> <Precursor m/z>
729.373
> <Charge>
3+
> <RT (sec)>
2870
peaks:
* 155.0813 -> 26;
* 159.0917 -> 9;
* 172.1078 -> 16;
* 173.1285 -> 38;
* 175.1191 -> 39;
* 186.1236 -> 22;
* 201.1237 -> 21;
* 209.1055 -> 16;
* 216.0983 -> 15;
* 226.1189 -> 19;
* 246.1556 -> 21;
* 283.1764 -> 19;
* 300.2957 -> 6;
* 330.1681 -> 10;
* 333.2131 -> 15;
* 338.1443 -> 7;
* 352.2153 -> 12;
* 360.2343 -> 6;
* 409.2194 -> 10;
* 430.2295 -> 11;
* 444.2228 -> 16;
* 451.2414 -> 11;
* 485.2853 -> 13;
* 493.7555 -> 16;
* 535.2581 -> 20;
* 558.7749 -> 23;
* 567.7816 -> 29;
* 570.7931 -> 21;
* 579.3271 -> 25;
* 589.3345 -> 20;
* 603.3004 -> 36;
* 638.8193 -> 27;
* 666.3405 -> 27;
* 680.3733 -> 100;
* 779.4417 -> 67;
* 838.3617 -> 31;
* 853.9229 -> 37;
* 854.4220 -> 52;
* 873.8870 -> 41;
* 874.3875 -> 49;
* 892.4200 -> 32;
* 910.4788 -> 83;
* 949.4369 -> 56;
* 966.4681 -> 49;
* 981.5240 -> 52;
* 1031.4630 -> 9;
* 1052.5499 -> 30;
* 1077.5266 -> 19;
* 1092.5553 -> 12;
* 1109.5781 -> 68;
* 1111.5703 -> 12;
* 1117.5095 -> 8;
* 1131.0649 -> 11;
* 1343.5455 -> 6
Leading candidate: FLRSEDGSGKGAAMVTAVAYR (confidence 99%)
PTMs: none | Explained intensity: 55% | Protein: Hexokinase-2 (Hk2, O08528) | Position in protein: 442-462 | Protein's organism: Mus musculus | Precursor neutral mass: 2185.097 Da | Stretches of unproven order: F1-S8, A17-V18, A19-Y20
Ions assigned:
| m/z | ion |
|---|---|
| 680.3733 | y6 |
| 910.4788 | y8 |
| 1109.5781 | y11 |
| 779.4417 | y7 |
| 949.4369 | b9 |
| 981.5240 | y9 |
| 175.1191 | y1 |
| 173.1285 | VT-CO internal |
| 603.3004 | b12(2+) |
| 892.4200 | b8 |
| 1052.5499 | y10 |
| 567.7816 | b11(2+) |
| 638.8193 | b13(2+) |
| 579.3271 | y5 |
| 558.7749 | b11-H2O(2+) |
| 186.1236 | GK internal |
| 201.1237 | VT internal |
| 1077.5266 | b10 |
| 1092.5553 | y11-NH3 |
| 409.2194 | y3 |

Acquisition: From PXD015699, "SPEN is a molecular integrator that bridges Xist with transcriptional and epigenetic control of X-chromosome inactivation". In terms of species, the sample is from Mus musculus. Conditions of this sample: material: nuclear extract; extract: GFP-trap immunoprecipitate. The protease here was trypsin. MS instrument: Q Exactive HF-X | fragmentation: HCD.